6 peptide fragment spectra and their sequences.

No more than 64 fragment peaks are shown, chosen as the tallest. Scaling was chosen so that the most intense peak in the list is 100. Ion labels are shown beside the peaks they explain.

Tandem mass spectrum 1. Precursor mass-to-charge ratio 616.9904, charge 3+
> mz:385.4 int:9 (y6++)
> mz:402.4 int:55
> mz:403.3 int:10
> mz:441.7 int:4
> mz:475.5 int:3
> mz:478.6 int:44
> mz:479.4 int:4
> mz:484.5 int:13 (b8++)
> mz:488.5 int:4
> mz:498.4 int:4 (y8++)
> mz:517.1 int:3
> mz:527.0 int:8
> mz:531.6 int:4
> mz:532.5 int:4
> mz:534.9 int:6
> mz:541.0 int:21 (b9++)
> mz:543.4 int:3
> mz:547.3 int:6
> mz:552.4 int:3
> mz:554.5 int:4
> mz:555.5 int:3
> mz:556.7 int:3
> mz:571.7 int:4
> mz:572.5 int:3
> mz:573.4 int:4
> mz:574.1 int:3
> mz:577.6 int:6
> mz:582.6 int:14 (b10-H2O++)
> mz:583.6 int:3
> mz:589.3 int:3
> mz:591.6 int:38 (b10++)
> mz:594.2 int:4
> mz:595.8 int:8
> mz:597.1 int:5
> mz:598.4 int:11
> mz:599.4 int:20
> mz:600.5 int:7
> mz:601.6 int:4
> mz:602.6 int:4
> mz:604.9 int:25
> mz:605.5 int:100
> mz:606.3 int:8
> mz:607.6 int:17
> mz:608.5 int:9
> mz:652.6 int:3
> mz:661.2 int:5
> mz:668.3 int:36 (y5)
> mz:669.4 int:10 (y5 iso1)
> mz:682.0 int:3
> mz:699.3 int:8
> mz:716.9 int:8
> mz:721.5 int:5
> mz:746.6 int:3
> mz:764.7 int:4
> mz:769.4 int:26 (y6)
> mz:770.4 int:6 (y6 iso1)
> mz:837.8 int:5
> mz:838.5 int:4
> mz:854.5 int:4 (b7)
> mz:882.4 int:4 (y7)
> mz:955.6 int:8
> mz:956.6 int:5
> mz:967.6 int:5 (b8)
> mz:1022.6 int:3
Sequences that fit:
1) QKIEILELLTGC[+57.0215]EM[+15.9949]R - 90%
Mods: carbamidomethylation on C12 and oxidation on M14
Chemical formula: C78H137N21O26S2
Precursor mass error: +0.5 ppm
Cleavages seen: 4 of 14
Order taken from the database: Q1-E7, G11-R15

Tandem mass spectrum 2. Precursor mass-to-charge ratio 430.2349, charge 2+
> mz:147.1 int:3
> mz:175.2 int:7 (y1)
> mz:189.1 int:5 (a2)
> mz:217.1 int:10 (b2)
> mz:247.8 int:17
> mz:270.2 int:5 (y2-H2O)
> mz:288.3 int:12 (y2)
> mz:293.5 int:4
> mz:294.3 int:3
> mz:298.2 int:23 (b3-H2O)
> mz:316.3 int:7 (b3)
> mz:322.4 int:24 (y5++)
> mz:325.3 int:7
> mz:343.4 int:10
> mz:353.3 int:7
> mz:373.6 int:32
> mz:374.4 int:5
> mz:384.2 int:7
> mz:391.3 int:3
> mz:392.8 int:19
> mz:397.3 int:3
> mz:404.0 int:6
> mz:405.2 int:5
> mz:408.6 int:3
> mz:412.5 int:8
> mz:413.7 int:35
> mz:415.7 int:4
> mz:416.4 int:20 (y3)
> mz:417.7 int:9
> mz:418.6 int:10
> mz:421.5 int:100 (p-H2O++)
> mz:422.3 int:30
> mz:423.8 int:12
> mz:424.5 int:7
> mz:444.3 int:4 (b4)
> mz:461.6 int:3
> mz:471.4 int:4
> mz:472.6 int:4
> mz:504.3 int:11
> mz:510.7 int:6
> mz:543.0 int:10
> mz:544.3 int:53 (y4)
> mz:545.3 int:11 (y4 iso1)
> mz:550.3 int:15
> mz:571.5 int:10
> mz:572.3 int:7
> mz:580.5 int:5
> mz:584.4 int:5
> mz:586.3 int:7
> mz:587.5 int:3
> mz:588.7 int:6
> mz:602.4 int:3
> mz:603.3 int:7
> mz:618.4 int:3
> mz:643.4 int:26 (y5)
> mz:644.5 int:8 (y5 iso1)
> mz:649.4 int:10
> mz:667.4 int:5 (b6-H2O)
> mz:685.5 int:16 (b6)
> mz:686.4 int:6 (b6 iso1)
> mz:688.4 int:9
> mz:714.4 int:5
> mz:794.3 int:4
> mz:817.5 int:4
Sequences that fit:
1) DTVQQLR - 98%
Mods: none
Chemical formula: C35H62N12O13
Precursor mass error: -0.8 ppm
Cleavages seen: 5 of 6
Order taken from the database: D1-T2

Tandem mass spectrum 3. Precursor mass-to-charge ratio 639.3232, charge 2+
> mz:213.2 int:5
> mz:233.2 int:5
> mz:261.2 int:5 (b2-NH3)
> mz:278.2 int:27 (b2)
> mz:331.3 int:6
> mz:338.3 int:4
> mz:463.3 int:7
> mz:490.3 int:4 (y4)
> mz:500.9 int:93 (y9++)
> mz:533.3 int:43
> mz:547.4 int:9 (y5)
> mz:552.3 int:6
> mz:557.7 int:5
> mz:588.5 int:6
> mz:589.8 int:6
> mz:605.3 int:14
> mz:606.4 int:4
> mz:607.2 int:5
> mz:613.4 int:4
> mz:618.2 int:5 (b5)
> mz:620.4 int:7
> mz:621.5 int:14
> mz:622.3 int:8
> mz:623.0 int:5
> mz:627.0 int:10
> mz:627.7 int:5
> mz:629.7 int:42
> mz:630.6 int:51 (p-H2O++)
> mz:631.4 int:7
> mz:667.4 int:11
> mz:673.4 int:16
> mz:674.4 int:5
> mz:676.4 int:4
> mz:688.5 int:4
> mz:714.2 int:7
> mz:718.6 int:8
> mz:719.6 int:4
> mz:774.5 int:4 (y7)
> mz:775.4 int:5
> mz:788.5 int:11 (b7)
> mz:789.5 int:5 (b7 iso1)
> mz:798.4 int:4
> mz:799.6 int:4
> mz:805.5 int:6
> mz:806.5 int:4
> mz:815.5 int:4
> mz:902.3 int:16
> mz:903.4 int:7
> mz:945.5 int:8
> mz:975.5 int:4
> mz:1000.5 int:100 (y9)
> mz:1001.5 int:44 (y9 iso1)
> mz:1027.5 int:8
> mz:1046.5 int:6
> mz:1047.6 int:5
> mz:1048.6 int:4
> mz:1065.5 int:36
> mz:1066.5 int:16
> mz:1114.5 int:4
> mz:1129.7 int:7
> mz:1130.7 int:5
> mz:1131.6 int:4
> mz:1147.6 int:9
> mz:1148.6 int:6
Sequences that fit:
1) YNPENLGTLEK - 99%
Mods: none
Chemical formula: C56H88N14O20
Precursor mass error: +1.5 ppm
Cleavages seen: 5 of 10
Order taken from the database: Y1-N2, P3-E4, T8-K11

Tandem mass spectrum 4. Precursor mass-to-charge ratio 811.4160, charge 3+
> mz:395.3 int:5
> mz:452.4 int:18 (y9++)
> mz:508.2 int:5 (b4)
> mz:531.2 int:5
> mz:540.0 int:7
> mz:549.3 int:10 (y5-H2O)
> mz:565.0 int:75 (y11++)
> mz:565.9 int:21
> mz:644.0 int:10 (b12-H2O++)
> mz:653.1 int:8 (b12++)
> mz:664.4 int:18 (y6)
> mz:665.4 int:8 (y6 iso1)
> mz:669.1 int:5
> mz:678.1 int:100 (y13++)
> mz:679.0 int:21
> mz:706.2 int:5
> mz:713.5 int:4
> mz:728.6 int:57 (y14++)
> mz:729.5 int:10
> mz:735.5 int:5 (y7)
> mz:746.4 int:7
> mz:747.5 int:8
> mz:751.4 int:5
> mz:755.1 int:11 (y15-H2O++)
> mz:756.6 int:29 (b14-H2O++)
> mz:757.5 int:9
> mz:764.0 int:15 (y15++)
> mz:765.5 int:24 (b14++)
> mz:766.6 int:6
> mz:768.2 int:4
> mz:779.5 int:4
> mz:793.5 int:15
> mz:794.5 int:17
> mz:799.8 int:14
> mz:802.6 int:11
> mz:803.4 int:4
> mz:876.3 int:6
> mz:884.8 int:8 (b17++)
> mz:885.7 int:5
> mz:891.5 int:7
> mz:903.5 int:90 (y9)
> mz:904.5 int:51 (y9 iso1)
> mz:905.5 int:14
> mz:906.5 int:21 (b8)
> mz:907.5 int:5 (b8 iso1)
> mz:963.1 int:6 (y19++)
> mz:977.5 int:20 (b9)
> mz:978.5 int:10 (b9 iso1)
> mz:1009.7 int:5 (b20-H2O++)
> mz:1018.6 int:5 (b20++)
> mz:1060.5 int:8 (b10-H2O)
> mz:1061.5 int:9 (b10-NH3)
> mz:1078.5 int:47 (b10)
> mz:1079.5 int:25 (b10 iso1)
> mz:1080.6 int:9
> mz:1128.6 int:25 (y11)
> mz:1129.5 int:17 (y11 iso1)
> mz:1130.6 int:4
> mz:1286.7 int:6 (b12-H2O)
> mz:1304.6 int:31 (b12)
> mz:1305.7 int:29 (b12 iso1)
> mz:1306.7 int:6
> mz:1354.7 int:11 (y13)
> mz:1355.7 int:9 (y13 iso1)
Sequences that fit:
1) YTKDPTSLATPEPQPAAPAVSYK - 99%
Mods: none
Chemical formula: C110H170N26O36
Precursor mass error: -0.4 ppm
Cleavages seen: 9 of 22
Order taken from the database: Y1-D4, P5-L8, P11-E12, P13-Q14, P15-A16, P18-V20, S21-K23

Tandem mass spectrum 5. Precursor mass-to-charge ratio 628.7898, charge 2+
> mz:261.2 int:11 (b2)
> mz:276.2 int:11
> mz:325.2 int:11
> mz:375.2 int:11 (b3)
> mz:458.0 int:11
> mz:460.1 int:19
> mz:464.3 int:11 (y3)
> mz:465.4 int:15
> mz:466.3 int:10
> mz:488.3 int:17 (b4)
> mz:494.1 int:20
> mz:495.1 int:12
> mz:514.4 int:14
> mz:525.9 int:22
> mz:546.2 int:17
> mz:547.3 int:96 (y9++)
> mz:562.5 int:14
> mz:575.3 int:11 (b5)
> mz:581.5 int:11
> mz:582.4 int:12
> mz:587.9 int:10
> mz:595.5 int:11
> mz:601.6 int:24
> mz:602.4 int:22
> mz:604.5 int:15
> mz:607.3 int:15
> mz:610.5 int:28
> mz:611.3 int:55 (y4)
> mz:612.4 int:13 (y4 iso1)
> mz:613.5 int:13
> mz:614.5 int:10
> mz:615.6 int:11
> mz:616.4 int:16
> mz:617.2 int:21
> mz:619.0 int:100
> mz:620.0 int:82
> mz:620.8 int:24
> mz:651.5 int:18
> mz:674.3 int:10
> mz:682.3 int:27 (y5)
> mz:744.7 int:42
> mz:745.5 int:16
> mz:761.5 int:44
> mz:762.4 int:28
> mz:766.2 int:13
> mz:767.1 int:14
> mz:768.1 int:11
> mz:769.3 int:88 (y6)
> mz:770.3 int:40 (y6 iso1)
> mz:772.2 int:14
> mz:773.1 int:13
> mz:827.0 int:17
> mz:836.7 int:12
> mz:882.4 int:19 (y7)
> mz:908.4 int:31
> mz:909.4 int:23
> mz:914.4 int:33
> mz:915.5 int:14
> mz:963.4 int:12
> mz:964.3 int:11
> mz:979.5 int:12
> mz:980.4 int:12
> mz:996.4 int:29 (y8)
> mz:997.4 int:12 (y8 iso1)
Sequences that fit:
1) YPNLSAFC[+57.0215]ER - 99%
Mods: carbamidomethylation on C8
Chemical formula: C55H81N15O17S
Precursor mass error: -0.4 ppm
Cleavages seen: 7 of 9
Order taken from the database: C8-R10

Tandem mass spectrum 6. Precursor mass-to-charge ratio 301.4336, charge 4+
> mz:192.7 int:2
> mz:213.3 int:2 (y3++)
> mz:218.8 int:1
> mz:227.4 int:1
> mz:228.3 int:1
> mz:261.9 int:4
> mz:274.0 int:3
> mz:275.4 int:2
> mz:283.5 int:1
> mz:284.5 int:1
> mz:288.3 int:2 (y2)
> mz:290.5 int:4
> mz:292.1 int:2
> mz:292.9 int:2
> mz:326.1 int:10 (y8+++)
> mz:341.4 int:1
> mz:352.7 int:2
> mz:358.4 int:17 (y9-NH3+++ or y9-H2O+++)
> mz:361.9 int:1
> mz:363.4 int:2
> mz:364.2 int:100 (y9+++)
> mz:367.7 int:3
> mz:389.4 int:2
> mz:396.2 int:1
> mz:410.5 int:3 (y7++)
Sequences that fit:
1) LNRPLSPHLR - 99%
Mods: none
Chemical formula: C53H91N19O13
Precursor mass error: +0.8 ppm
Cleavages seen: 5 of 9
Order taken from the database: P4-P7, L9-R10

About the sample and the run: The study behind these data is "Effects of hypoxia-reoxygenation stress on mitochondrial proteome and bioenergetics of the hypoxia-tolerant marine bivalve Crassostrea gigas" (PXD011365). Organism(s): Magallana gigas. The protease here was trypsin. Fragment tolerance: 0.5 m/z.